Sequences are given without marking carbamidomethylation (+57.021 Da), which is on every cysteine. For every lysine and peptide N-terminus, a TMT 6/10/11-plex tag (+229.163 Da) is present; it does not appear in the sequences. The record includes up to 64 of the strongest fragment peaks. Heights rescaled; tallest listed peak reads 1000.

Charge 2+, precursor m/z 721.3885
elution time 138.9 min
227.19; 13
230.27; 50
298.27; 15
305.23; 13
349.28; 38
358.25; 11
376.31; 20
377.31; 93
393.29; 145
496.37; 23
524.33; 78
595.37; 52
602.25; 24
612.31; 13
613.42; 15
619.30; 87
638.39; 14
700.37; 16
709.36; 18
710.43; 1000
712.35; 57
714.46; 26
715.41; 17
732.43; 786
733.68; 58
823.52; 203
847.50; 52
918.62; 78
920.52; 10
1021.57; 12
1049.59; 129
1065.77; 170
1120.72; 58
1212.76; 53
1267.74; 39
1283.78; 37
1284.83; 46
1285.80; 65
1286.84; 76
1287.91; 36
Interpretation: FFADLPEAFR (confident)
Mods: only the fixed ones; Bond coverage: 9 of 9; Protein's organism: Paratrimastix pyriformis; Neutral mass: 1440.762 Da; Stretches of unproven order: none
Fragment ions: y2-NH3 at 305.23; a1 at 349.28; b1 at 377.31; y3 at 393.29; a2 at 496.37; b2 at 524.33; b3 at 595.37; y5 at 619.30; b4 at 710.43; parent-H2O²⁺ at 712.35; y6-H2O at 714.46; y6 at 732.43; b5 at 823.52; y7 at 847.50; y8 at 918.62; b6 at 920.52; b7 at 1049.59; y9 at 1065.77; b8 at 1120.72; b9 at 1267.74

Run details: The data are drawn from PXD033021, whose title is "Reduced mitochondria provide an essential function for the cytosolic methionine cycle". The sample under study is from Paratrimastix pyriformis. Recorded for this sample: material: cells; tmt channels: differential centrifugation subcellular fractions (LOPIT). The digestion used trypsin. The instrument was Orbitrap Fusion, and the fragmentation method was CID. Low-resolution MS/MS; allow 0.5 m/z on fragment masses.